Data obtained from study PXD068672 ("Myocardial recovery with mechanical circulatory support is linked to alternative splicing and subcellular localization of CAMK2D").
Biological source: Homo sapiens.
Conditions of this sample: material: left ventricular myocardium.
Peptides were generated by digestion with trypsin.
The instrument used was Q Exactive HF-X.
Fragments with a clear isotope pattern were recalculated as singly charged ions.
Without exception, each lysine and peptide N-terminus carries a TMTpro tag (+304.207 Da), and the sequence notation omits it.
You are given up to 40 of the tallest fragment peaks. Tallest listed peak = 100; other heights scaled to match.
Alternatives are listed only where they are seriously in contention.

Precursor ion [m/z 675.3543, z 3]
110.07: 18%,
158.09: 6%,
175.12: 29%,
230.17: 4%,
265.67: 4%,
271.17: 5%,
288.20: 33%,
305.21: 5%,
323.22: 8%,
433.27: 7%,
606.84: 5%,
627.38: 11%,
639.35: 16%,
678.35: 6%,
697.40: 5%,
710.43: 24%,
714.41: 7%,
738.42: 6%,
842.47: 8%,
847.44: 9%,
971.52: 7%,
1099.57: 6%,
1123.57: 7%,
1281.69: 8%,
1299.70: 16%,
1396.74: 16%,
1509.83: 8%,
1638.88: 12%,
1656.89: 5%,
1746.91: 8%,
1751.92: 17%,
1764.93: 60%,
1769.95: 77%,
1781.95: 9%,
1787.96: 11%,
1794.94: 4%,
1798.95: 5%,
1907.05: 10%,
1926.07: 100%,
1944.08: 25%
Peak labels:
- y1, 175.12
- y2, 288.20
- y4²⁺, 265.67
- y5, 627.38
- y6, 714.41
- y7, 842.47
- y8, 971.52
- y9, 1099.57
- y10²⁺, 606.84
- y11, 1299.70
- y12, 1396.74
- y1-NH3, 158.09
- y2-NH3, 271.17
- y11-H2O, 1281.69
- b11-H3PO4, 1509.83
- b12-H3PO4, 1638.88
- cleaved tag, 305.21
Assignment: S[Phospho]RPSLQEQSPLELR (confidence 0.55); alternatively SRPS[Phospho]LQEQSPLELR (confidence 0.40)
These differ only in where the modification sits.
Protein: Xin actin-binding repeat-containing protein 1 (XIRP1, Q702N8); Organism: Homo sapiens